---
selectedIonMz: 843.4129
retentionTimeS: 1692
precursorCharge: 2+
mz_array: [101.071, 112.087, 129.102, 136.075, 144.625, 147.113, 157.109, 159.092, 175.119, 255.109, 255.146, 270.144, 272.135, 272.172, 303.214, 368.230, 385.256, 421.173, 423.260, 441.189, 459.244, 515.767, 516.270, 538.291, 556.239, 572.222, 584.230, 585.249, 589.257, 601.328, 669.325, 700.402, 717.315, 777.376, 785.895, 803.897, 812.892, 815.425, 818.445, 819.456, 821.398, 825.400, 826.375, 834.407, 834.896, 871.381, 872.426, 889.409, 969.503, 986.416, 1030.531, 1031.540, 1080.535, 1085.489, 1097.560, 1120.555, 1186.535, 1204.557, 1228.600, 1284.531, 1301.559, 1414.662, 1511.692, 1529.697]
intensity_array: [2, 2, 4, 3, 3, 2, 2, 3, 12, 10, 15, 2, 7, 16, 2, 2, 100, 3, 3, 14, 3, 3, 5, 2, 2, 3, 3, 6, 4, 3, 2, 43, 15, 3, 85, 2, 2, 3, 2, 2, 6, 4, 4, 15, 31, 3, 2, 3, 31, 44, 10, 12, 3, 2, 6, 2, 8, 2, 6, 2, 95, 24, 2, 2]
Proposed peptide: DRWMQPGDVTDIPR 99%
Elemental formula: C72H112N22O23S; Monoisotopic mass: 1684.7991 Da; Protein match: TonB-dependent receptor plug (Celly_0667, F0RBA0); Residues: 980-993
Peak identities: 101.071 Q immonium; 112.087 R-NH3 immonium; 157.109 y1-H2O; 159.092 W immonium; 175.119 y1; 255.109 b2-NH3; 255.146 y2-NH3; 272.135 b2; 272.172 y2; 368.230 y3-NH3; 385.256 y3; 441.189 b3-NH3; 585.249 int(PGDVTD); 589.257 b4; 601.328 y5; 700.402 y6; 717.315 b5; 777.376 y13-NH3(2+); 785.895 y13(2+); 815.425 y7; 834.407 prec-H2O(2+); 834.896 prec-NH3(2+); 871.381 b7; 969.503 y9; 986.416 b8; 1080.535 y10-NH3; 1085.489 b9; 1097.560 y10; 1186.535 b10; 1228.600 y11; 1284.531 b11-NH3; 1301.559 b11; 1511.692 b13

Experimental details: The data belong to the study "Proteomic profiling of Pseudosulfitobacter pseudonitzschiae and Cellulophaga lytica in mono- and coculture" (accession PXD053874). The study's record names Cellulophaga lytica and Pseudosulfitobacter pseudonitzschiae. Protein cleavage by trypsin. Acquired on Orbitrap Exploris 480 with HCD.